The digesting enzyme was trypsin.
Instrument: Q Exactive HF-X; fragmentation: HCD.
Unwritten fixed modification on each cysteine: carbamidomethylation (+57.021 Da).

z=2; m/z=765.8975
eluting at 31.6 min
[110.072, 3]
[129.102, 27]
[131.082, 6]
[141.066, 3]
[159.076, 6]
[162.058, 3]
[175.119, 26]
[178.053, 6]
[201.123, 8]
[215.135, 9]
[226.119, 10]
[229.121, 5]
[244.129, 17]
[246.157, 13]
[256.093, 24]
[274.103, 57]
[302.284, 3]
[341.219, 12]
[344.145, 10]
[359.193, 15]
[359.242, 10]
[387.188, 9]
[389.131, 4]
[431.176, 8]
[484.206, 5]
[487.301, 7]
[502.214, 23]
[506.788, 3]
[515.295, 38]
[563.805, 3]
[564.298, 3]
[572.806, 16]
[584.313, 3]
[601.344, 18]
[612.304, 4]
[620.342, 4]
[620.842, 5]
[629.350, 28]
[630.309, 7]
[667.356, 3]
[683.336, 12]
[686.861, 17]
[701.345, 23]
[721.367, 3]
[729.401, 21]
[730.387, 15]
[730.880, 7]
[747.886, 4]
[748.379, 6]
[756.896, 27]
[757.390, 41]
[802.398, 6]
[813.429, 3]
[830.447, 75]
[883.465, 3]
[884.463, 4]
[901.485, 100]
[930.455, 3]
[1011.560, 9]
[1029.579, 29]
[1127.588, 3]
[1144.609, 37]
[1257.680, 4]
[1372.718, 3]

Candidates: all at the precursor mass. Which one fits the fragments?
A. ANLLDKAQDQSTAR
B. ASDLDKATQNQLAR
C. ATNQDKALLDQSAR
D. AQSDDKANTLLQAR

It is B, ASDLDKATQNQLAR. b and y ions that find a matching peak: 3 for A, 25 for B, 3 for C and 4 for D.

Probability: 99%
Marked peaks:
- 131.082: a2
- 141.066: b2-H2O
- 159.076: b2
- 175.119: y1
- 201.123: internal DL-CO
- 229.121: internal DL
- 244.129: internal DK
- 246.157: y2
- 256.093: b3-H2O
- 274.103: b3
- 344.145: internal DLD
- 359.193: a4
- 359.242: y3
- 387.188: b4
- 431.176: internal SDLD
- 484.206: b5-H2O
- 487.301: y4
- 502.214: b5
- 506.788: y9-NH3^2
- 515.295: y9^2
- 563.805: y10-H2O^2
- 564.298: y10-NH3^2
- 572.806: y10^2
- 584.313: y5-NH3
- 601.344: y5
- 612.304: b6-H2O
- 620.342: y11-H2O^2
- 620.842: y11-NH3^2
- 629.350: y11^2
- 630.309: b6
- 683.336: b7-H2O
- 686.861: y12^2
- 701.345: b7
- 721.367: y13-H2O^2
- 729.401: y6
- 730.387: y13^2
- 756.896: precursor-H2O^2
- 757.390: precursor-NH3^2
- 802.398: b8
- 813.429: y7-NH3
- 830.447: y7
- 883.465: y8-H2O
- 884.463: y8-NH3
- 901.485: y8
- 930.455: b9
- 1011.560: y9-H2O
- 1029.579: y9
- 1127.588: y10-NH3
- 1144.609: y10
- 1257.680: y11
- 1372.718: y12